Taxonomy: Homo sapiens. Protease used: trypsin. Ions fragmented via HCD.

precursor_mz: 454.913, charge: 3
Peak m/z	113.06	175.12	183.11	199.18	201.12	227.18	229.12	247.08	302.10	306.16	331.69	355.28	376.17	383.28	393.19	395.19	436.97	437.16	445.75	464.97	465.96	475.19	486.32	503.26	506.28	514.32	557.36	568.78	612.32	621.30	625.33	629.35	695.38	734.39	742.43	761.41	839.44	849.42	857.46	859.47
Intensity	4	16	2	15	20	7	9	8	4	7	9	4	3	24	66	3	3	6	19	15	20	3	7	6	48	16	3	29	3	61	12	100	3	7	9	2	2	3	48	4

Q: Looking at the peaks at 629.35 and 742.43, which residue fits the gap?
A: They sit 113.08 apart, and that matches leucine or isoleucine (L/I) (residue mass 113.08).

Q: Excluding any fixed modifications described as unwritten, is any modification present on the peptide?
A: No, none to report.

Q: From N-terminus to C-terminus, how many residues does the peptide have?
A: 11 residues.

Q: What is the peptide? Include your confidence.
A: RLLMDLDISMR
Match probability: 0.99
Runners-up: none close

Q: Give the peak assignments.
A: 175.12 [y1]; 183.11 [int. IS-H2O]; 199.18 [int. LL-CO]; 201.12 [int. IS]; 227.18 [int. LL]; 229.12 [int. DL]; 247.08 [int. MD]; 306.16 [y2]; 355.28 [a3]; 376.17 [y3-NH3]; 383.28 [b3]; 393.19 [y3]; 475.19 [int. MDLD]; 486.32 [a4]; 506.28 [y4]; 514.32 [b4]; 612.32 [b5-NH3]; 621.30 [y5]; 629.35 [b5]; 734.39 [y6]; 742.43 [b6]; 839.44 [b7-H2O]; 849.42 [y7]; 857.46 [b7]

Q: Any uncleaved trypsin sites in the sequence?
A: Missed after R1; count 1.

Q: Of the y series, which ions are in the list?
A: y1, y2, y3, y4, y5, y6 and y7.

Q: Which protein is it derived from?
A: Dual specificity mitogen-activated protein kinase kinase 6 (MAP2K6, P52564), residues 95 to 105.

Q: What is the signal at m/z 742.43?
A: The peak at m/z 742.43 comes from b6, that is, the first 6 residues (RLLMDL), charge 1+.